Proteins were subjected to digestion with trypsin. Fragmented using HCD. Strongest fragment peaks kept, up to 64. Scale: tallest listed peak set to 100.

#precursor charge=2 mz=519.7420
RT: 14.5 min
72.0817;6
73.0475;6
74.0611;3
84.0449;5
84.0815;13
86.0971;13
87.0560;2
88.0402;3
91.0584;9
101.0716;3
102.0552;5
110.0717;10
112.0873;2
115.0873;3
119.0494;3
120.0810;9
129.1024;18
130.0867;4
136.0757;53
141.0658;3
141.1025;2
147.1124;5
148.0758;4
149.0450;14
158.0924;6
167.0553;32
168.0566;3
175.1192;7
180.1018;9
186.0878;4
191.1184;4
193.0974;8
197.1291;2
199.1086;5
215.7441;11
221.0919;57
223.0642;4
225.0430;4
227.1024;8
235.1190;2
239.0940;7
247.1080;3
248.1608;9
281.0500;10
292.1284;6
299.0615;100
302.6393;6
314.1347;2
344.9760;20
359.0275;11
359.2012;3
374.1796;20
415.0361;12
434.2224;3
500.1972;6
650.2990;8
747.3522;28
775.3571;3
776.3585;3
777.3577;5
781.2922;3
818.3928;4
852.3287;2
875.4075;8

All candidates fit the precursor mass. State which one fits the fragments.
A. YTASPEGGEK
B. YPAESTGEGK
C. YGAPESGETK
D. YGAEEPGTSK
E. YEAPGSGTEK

Selected: C, YGAPESGETK. In terms of matched b and y ions, the counts are 2 for A, 2 for B, 10 for C, 7 for D and 3 for E.

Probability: 0.99
Matched peaks:
| m/z | ion |
|---|---|
| 74.0611 | T immonium |
| 84.0449 | E-H2O immonium |
| 84.0815 | K-NH3 immonium |
| 102.0552 | E immonium |
| 129.1024 | y1-H2O |
| 130.0867 | y1-NH3 |
| 136.0757 | Y immonium |
| 147.1124 | y1 |
| 193.0974 | a2 |
| 221.0919 | b2 |
| 248.1608 | y2 |
| 292.1284 | b3 |
| 314.1347 | int(PES) |
| 374.1796 | y7²⁺ |
| 434.2224 | y4 |
| 500.1972 | int(PESGE) |
| 650.2990 | y6 |
| 747.3522 | y7 |
| 818.3928 | y8 |
| 875.4075 | y9 |